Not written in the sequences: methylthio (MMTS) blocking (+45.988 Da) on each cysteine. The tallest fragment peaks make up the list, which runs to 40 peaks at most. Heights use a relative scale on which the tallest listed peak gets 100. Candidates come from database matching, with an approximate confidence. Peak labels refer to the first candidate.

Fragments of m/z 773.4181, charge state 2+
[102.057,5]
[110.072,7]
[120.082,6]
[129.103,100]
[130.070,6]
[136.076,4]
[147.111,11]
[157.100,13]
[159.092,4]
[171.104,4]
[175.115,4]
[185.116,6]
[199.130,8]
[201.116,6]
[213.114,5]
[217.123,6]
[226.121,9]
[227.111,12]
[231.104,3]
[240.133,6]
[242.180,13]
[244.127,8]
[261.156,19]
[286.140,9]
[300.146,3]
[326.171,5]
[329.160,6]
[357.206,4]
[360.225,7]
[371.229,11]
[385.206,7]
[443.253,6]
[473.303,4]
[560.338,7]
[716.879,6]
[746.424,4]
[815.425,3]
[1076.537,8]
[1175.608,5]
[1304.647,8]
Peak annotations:
ion	m/z
immonium E	102.057
y1-18	129.103
y1	147.111
immonium W	159.092
y2-17	244.127
y2	261.156
y3	360.225
b3	371.229
y4	473.303
y5	560.338
y12^2	716.879
y6	746.424
y9	1076.537
y10	1175.608
y11	1304.647
Peptide matches:
  IKEVSNEWSLVNK (confidence 99%)
PTMs: none | Formula: C69H112N18O22 | Mass error: +1.2 ppm | Intensity explained: 56% | Bond coverage: 10 of 12 | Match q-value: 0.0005 | Observed mass: 1544.822 Da

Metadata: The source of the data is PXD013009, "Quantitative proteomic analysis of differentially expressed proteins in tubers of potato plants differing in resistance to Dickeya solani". The sample was taken from Solanum tuberosum. Recorded for this sample: material: tuber tissue. Digestion enzyme: trypsin. MS/MS acquired on Q Exactive.